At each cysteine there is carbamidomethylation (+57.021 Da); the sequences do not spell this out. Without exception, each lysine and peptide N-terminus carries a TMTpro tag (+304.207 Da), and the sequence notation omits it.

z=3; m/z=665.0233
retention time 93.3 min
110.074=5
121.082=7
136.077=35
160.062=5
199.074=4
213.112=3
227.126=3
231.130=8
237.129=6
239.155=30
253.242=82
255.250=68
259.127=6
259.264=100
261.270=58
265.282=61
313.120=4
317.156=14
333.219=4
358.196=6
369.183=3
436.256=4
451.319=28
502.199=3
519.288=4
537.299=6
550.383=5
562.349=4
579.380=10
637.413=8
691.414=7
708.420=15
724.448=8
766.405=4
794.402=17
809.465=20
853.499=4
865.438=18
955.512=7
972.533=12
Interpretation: MTQEAFQESSVK (prob. 90%)
PTMs: only the fixed ones
Chemical formula: C74[13C]14H143N17[15N]4O28S
Calculated mass: 1992.0483 Da
Cleavages seen: 9 of 11
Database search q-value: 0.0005
Protein match: Protein unc-84-like B (Sun2, G3I2J5)
Residues: 411-422
Species: Cricetulus griseus
What each peak is: b1 at 436.256 | y1 at 451.319 | b2-H2O at 519.288 | b2 at 537.299 | y2 at 550.383 | y3 at 637.413 | y4 at 724.448 | a4 at 766.405 | b4 at 794.402 | y5 at 853.499 | b5 at 865.438

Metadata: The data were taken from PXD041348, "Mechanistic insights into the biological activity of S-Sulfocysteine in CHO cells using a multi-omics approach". Sample organism: Cricetulus griseus. Recorded for this sample: run type: fraction series; strain: CHO-K1 GS; material: cells; extract: tryptic peptides, high pH reversed-phase fraction; fraction: fraction 2. The proteins were cleaved with trypsin. Mass spectrometer: timsTOF Pro.